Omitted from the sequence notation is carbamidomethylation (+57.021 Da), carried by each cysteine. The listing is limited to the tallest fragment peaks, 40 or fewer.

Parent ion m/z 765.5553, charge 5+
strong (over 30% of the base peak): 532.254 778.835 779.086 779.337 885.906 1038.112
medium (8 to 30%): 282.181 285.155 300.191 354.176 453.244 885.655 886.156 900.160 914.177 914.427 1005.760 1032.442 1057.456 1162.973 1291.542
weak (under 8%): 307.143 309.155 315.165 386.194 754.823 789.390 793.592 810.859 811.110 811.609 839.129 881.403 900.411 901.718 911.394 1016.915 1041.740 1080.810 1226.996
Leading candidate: none found

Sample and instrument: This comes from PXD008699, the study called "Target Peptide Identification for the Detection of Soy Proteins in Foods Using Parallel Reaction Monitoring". Sample from Glycine max. Protein cleavage by trypsin. Instrument: Q Exactive (fragmentation by HCD).